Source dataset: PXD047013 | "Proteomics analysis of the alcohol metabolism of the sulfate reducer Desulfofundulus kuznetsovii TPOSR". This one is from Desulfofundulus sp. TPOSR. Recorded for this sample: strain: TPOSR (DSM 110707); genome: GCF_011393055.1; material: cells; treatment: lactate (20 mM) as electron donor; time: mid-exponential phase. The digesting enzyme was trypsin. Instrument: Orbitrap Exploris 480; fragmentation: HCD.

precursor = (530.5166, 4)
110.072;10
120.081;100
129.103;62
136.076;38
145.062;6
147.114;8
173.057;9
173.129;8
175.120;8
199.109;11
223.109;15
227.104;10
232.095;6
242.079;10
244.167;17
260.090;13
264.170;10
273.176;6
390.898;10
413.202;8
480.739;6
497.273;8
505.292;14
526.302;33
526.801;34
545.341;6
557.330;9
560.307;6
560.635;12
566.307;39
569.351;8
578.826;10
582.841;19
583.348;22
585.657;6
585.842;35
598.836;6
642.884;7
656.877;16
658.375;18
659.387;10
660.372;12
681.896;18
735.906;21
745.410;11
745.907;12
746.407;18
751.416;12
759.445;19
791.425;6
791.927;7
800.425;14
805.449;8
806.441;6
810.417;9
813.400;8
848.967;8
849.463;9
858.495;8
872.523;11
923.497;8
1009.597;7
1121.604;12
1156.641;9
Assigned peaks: {"110.072": "immonium H", "120.081": "immonium F", "136.076": "immonium Y", "145.062": "a_2", "173.057": "b_2", "175.120": "y_1", "199.109": "int. PE-CO", "227.104": "int. PE", "232.095": "a_3", "242.079": "b_3-H2O", "260.090": "b_3", "264.170": "y_4-H2O++", "273.176": "y_4++", "505.292": "y_8++", "545.341": "y_4", "566.307": "y_14+++", "578.826": "y_9++", "660.372": "y_5", "735.906": "y_12++", "759.445": "y_6", "791.425": "y_13-H2O++", "791.927": "y_13-NH3++", "800.425": "y_13++", "848.967": "y_14++", "849.463": "y_14++ isotope", "872.523": "y_7", "1009.597": "y_8", "1156.641": "y_9"}
Potential peptides:
#1 DGSYPENTVFHLVDEKLR, probability 0.99
Formula: C94H143N25O31; Error: -0.4 ppm; Intensity explained: 45%; Backbone bonds with an ion: 12 of 17; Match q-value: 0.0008; From protein: endopeptidase La (SAMN02745219_03050, A0A1M6L4L8); Position in protein: 776-793; Observed mass: 2118.037 Da; Specificity: one end was not made by the enzyme; Order not fixed by the main ion series: D1-G2, N7-V9, E15-L17